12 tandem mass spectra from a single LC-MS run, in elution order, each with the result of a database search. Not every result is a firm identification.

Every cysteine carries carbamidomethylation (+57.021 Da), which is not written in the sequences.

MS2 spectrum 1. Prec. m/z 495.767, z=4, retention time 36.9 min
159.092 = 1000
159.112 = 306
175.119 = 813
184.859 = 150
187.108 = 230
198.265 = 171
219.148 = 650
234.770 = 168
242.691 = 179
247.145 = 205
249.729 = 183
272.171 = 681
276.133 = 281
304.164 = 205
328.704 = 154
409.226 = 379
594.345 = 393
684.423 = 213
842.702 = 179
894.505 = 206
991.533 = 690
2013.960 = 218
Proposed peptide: VFGALSVEWPGKDGKHPR - fairly confident, 90%
Modified residues: none; Neutral mass: 1979.039 Da
Explained peaks: 159.09 Imm-W, 175.12 y1, 991.53 y9, 272.17 y2, 219.15 a2, 594.35 y5, 409.23 y3, 159.11 internal-SV-CO, 276.13 internal-FGA, 187.11 internal-SV, 894.51 y8, 247.15 b2, 304.16 b3

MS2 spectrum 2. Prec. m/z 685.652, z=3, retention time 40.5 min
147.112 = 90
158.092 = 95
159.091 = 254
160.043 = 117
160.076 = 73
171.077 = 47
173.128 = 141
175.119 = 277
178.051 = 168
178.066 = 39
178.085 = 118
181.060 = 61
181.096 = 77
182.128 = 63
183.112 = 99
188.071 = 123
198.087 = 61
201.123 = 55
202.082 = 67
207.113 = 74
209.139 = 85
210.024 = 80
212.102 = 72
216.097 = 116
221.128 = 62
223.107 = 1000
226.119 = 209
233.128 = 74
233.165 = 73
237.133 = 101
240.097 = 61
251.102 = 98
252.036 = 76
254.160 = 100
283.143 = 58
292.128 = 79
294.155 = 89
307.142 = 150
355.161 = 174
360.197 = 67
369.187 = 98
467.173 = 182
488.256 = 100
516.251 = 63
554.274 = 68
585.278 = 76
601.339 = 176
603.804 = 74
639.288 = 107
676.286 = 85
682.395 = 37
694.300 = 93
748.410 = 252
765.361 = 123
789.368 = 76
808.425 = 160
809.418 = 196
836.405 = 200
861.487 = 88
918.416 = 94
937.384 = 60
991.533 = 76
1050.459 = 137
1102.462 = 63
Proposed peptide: SYQSFGVHVLENGGICCK - fairly confident, 90%
Modified residues: only the fixed ones; Neutral mass: 2053.934 Da
Explained peaks: 223.11 a2, 467.17 y3, 307.14 y2, 1050.46 y9, 251.10 b2, 694.30 y6, 147.11 y1, 294.16 internal-GVH, 292.13 internal-SFG, 937.38 y8

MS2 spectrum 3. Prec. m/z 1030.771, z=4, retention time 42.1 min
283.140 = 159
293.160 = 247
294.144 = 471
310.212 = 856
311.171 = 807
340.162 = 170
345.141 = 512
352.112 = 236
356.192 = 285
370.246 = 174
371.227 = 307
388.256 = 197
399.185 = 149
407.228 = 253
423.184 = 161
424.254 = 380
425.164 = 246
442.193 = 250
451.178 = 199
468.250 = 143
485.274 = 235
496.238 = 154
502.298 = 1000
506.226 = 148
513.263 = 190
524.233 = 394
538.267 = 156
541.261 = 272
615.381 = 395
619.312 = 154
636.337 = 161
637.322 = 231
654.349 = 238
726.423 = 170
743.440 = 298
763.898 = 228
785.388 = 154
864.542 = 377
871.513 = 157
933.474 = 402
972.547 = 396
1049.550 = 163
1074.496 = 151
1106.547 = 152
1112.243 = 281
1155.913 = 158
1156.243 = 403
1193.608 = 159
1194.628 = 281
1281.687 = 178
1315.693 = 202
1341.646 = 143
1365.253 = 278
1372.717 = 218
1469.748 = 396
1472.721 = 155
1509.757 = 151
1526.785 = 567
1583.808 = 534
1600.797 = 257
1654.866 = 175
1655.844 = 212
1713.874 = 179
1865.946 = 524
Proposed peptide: TENPVLMGM(ox)SSQNGQLRGPLKPNAGPGGGGTQTQQINQLK - leaning, 80%; TENPVLM(ox)GMSSQNGQLRGPLKPNAGPGGGGTQTQQINQLK - doubtful, 5%
Organism: Xenopus laevis; Neutral mass: 4119.055 Da
Explained peaks, taking the likeliest candidate: 502.30 y4, 310.21 internal-PVL, 311.17 internal-NPV, 1526.79 y15, 1583.81 y16, 1865.95 y19, 345.14 b3, 1156.24 y34³⁺, 933.47 y19²⁺, 972.55 y8, 615.38 y5, 524.23 b5-NH3, 424.25 internal-NPVL, 371.23 y3-NH3, 743.44 y6, 356.19 internal-QIN, 541.26 b5, 442.19 b4, 425.16 b4-NH3, 654.35 b6, 485.27 y4-NH3, 637.32 b6-NH3, 763.90 y15²⁺, 1372.72 y13, 1315.69 y12, 388.26 y3, 513.26 a5, 370.25 y3-H2O, 340.16 internal-PNAG, 636.34 b6-H2O, 283.14 internal-PNA, 785.39 b7, 1509.76 y15-NH3

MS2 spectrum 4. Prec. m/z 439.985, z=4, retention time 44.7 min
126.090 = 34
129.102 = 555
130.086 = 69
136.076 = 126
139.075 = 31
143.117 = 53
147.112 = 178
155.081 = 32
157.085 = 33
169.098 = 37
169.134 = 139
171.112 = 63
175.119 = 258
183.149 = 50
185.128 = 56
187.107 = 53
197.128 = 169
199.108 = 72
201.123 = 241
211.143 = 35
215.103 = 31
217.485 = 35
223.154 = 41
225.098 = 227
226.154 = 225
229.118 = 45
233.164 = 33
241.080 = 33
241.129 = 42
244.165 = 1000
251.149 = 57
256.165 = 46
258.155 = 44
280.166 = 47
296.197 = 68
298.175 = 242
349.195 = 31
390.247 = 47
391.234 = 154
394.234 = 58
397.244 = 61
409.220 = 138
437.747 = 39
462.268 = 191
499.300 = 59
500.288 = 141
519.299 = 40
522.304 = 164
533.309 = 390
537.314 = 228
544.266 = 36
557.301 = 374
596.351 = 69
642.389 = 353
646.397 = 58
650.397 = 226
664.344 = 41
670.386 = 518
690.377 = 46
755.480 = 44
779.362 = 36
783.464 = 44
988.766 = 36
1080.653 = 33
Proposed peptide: TPVVEEDLSHLFSRK - confident, 99%
Modified residues: none; Neutral mass: 1755.911 Da
Explained peaks: 129.10 y1-H2O, 298.18 b3, 537.31 y4, 650.40 y5, 147.11 y1, 199.11 b2, 130.09 y1-NH3, 171.11 a2, 397.24 b4, 394.23 y6²⁺, 280.17 b3-H2O, 390.25 y3, 519.30 y4-H2O, 437.75 y7²⁺

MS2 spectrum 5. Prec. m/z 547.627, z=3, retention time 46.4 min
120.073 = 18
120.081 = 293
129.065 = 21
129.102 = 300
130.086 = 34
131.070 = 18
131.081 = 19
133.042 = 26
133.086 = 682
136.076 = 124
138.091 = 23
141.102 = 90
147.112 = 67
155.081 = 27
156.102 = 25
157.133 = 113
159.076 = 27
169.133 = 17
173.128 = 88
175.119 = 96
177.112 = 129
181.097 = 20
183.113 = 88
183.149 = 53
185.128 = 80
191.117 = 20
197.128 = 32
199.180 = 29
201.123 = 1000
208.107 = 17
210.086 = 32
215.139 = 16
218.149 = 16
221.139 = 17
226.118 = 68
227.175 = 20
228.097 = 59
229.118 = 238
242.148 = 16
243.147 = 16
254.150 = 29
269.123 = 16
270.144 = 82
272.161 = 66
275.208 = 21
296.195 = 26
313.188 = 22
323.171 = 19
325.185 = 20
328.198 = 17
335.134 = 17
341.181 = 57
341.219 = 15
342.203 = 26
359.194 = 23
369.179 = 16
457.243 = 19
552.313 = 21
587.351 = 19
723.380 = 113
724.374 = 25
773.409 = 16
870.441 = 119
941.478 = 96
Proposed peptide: DLLASSLAFGNYNKK - confident, 99%
Modified residues: none; Neutral mass: 1639.859 Da
Explained peaks: 201.12 a2, 129.10 y1-H2O, 120.08 Imm-F, 229.12 b2, 136.08 Imm-Y, 870.44 y7, 157.13 internal-LA-CO, 723.38 y6, 941.48 y8, 185.13 internal-LA, 147.11 y1, 272.16 internal-LAS, 130.09 y1-NH3, 254.15 internal-LAS-H2O, 199.18 internal-LL-CO, 159.08 internal-AS, 342.20 b3, 359.19 internal-LASS, 275.21 y2, 552.31 y4, 227.18 internal-LL, 131.08 internal-AS-CO, 335.13 internal-GNY, 243.15 internal-NK

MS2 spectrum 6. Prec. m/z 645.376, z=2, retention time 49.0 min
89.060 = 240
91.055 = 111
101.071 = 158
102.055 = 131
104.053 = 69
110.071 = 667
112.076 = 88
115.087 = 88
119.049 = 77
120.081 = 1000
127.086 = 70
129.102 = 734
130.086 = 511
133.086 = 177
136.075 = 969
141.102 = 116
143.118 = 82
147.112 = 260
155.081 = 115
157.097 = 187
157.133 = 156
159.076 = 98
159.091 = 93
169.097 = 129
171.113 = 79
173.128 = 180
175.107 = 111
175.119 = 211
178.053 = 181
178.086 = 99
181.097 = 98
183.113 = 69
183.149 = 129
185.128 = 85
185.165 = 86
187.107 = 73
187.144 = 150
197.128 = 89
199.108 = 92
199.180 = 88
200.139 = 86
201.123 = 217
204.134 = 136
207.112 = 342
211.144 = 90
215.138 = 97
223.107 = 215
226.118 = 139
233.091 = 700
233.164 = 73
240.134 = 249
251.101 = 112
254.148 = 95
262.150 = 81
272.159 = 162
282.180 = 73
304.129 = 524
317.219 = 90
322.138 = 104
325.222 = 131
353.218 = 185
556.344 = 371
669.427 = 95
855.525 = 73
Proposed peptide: YSALSVIPAALGK - confident, 99%
Modified residues: none; Organism: Xenopus laevis; Neutral mass: 1288.737 Da
Explained peaks: 136.08 Imm-Y, 129.10 y1-H2O, 233.09 b2-H2O, 304.13 b3-H2O, 130.09 y1-NH3, 556.34 y6, 147.11 y1, 240.13 internal-PAA, 223.11 a2, 353.22 internal-IPAA, 272.16 internal-SAL, 204.13 y2, 251.10 b2, 322.14 b3, 669.43 y7, 254.15 internal-SAL-H2O, 317.22 y3, 187.11 y2-NH3, 282.18 internal-IPA, 855.53 y9

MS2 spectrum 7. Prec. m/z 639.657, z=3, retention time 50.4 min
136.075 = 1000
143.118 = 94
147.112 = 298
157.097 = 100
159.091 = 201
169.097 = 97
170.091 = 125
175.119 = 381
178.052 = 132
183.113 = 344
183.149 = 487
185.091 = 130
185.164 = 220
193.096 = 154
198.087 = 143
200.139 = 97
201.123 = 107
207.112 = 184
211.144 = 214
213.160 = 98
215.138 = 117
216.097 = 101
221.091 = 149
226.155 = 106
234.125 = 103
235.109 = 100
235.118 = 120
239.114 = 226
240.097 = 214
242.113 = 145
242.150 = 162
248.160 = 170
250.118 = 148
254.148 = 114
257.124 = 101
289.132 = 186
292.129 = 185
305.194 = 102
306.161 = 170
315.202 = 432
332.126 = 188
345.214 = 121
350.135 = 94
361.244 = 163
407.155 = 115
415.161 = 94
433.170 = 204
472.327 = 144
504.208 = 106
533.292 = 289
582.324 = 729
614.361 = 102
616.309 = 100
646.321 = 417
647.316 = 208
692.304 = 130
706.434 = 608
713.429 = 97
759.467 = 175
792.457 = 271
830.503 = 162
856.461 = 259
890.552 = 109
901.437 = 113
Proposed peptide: WFGSDVLQQPLPSM(ox)PAK - fairly confident, 90%
Modified residues: oxidation on M14; Neutral mass: 1915.949 Da
Explained peaks: 582.32 y6-CH4SO, 315.20 y3, 646.32 y6, 147.11 y1, 792.46 y8-CH4SO, 856.46 y8, 159.09 Imm-W, 306.16 a2, 692.30 b6, 201.12 y2-NH3, 200.14 y2-H2O

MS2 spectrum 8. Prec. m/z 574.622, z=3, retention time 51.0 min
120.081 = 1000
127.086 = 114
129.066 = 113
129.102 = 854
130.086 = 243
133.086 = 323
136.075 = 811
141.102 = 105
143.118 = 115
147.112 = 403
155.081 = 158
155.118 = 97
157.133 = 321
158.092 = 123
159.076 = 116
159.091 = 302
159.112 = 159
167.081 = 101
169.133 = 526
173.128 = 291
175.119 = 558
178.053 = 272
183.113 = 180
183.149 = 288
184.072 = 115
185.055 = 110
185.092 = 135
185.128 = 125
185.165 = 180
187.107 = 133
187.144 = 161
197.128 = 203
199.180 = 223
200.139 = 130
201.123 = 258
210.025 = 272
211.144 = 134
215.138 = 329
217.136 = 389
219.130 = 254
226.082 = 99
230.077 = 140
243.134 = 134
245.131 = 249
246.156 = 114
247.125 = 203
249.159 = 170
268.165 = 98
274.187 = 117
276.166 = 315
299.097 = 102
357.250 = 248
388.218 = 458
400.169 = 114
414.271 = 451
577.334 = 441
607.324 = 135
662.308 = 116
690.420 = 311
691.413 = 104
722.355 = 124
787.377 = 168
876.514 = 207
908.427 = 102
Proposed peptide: NDSAEESLSVLYGPLK - fairly confident, 90%
Modified residues: none; Neutral mass: 1720.844 Da
Explained peaks: 129.10 y1-H2O, 136.08 Imm-Y, 414.27 y4, 577.33 y5, 147.11 y1, 690.42 y6, 357.25 y3, 130.09 y1-NH3, 876.51 y8, 230.08 b2, 299.10 b3-H2O, 268.17 internal-GPL

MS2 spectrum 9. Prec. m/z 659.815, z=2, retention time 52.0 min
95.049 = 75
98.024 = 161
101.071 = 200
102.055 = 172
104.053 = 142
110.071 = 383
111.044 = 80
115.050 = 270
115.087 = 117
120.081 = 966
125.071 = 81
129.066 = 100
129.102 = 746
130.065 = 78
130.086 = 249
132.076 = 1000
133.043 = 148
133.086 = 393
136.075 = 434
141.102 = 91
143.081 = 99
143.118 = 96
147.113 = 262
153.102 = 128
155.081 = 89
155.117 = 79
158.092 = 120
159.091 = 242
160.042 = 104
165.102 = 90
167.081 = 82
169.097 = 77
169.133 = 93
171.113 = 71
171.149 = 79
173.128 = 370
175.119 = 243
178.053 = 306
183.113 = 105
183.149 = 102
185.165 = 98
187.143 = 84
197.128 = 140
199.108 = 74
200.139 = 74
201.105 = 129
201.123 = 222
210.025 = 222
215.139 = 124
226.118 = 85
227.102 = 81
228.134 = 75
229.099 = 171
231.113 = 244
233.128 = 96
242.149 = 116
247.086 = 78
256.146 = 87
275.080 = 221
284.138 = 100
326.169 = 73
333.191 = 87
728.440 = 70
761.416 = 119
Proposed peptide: NCPWTVDLWK - fairly confident, 90%
Modified residues: only the fixed ones; Neutral mass: 1317.615 Da
Explained peaks: 129.10 y1-H2O, 147.11 y1, 130.09 y1-NH3, 159.09 Imm-W, 275.08 b2, 133.04 Imm-C(cam), 761.42 y6, 333.19 y2, 247.09 a2

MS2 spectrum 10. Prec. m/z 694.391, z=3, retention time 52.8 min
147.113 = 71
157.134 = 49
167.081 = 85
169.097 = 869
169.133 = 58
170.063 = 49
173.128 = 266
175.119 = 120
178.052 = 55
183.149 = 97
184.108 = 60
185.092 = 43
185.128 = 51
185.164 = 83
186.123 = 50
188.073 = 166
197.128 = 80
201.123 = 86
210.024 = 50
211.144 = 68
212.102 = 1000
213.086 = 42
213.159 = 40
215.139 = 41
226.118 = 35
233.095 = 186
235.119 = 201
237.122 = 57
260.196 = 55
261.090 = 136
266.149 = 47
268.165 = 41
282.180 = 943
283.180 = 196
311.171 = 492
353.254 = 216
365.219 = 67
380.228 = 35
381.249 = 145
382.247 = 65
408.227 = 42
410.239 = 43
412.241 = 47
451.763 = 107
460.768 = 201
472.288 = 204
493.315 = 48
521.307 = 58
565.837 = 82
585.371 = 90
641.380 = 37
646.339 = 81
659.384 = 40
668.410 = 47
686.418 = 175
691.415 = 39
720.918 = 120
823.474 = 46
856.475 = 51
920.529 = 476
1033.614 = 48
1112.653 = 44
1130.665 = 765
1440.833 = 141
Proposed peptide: MEPALVPNVPLPHTLPISR - confident, 99%
Modified residues: none; Neutral mass: 2080.151 Da
Explained peaks: 282.18 internal-PAL, 1130.67 y10, 311.17 internal-VPN, 920.53 y8, 472.29 y4, 460.77 y8²⁺, 233.10 a2, 686.42 y6, 381.25 internal-PALV, 1440.83 y13, 261.09 b2, 175.12 y1, 720.92 y13²⁺, 451.76 y8-H2O²⁺, 585.37 y5, 565.84 y10²⁺, 521.31 internal-PNVPL, 1033.61 y9, 412.24 y7²⁺, 668.41 y6-H2O, 823.47 y7, 1112.65 y10-H2O, 410.24 internal-VPNV, 659.38 internal-PLPHTL

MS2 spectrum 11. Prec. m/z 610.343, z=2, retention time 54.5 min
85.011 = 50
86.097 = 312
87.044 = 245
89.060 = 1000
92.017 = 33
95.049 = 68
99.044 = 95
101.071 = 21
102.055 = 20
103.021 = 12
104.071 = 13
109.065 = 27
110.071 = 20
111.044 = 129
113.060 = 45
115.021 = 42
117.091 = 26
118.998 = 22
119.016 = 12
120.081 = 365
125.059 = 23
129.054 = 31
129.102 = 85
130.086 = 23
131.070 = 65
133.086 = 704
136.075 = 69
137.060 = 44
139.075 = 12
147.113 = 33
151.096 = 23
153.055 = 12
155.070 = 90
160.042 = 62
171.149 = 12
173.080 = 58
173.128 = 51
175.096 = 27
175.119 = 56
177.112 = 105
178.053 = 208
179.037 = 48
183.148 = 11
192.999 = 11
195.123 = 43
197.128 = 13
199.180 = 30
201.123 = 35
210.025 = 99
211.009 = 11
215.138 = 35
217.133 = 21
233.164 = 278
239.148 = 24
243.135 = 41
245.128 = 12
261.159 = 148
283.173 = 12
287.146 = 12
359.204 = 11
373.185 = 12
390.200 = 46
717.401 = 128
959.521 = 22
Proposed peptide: FLELPFQAVR - fairly confident, 90%
Modified residues: none; Neutral mass: 1218.671 Da
Explained peaks: 120.08 Imm-F, 86.10 Imm-L/I, 233.16 a2, 261.16 b2, 717.40 y6, 175.12 y1, 390.20 b3, 959.52 y8, 101.07 Imm-Q, 102.06 Imm-E, 373.19 internal-PFQ, 359.20 y6²⁺

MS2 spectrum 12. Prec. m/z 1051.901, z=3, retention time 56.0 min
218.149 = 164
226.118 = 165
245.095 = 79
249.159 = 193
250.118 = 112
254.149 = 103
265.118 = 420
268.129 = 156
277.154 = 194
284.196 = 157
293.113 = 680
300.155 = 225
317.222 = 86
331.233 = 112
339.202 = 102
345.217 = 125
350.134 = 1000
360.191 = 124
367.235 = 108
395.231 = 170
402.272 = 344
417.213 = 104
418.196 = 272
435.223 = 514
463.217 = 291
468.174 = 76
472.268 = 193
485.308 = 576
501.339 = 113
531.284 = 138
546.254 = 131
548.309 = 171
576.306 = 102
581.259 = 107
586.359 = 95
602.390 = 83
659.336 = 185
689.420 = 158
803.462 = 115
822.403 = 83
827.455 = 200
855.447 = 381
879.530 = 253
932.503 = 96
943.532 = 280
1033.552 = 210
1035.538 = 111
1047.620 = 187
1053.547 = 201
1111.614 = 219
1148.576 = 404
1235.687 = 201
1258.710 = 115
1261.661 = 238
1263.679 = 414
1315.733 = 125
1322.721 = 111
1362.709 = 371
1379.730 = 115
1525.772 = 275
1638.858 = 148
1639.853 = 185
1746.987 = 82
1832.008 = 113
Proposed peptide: RWQTSPVPTPLPSTLLGPNPAPM(ox)LTPQIK - fairly confident, 90%
Modified residues: oxidation on M23; Neutral mass: 3152.681 Da
Explained peaks: 485.31 y4, 1263.68 b11, 855.45 b7, 1362.71 y13-NH3, 943.53 y8, 879.53 y8-CH4SO, 1111.61 y10, 1053.55 b9, 1235.69 a11, 827.46 a7, 472.27 y8²⁺, 1047.62 y10-CH4SO, 659.34 b5, 395.23 internal-PVPT, 284.20 internal-LLG, 1315.73 y13-CH4SO, 1379.73 y13, 803.46 y15²⁺, 1258.71 y12-CH4SO, 1832.01 b17, 1322.72 y12, 1035.54 b9-H2O, 339.20 internal-PQI, 586.36 y5

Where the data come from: The sample is from Xenopus laevis. Sample conditions: material: oocyte lysate, cross-linked, size-exclusion void-volume fractions; time: stage II oocyte. Proteolysis: trypsin. The data come from Q Exactive.